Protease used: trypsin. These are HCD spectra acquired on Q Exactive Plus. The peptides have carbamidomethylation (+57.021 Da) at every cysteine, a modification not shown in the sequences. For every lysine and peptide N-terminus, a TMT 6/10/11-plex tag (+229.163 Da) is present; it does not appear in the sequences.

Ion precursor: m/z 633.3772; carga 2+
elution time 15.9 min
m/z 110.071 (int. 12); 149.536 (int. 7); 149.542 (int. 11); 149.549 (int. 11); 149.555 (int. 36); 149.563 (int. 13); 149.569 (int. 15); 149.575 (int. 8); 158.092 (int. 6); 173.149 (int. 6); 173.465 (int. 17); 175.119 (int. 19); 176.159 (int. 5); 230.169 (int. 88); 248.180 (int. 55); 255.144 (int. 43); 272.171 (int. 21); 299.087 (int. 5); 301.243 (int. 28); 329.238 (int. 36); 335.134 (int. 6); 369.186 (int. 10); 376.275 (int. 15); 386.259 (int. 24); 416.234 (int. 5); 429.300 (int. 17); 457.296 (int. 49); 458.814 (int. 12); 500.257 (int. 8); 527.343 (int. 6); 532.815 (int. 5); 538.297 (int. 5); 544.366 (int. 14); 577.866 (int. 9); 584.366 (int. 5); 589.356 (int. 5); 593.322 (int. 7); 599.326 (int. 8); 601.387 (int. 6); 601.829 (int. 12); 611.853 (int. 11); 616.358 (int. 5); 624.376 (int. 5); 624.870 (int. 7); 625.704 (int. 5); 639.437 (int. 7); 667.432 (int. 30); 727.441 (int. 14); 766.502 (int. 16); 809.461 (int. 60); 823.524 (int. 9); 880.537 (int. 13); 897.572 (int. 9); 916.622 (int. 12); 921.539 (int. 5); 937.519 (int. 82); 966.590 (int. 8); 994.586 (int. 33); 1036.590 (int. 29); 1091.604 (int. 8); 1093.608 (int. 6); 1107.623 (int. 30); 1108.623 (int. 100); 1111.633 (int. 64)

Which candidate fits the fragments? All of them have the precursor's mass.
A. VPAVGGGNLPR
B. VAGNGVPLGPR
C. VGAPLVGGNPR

C fits best.

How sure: high, 99%
Matched peaks:
mz,ion
158.092,y1-NH3+
175.119,y1+
230.169,whole tag
255.144,y2-NH3+
272.171,y2+
301.243,a1+
329.238,b1+
369.186,y3-NH3+
386.259,b2+
429.300,a3+
457.296,b3+
500.257,y5+
538.297,int(PLVGGN)
599.326,y6+
624.376,precursor-H2O++
624.870,precursor-NH3++
639.437,a5+
667.432,b5+
766.502,b6+
809.461,y8+
823.524,b7+
880.537,b8+
937.519,y10+
966.590,a9+
994.586,b9+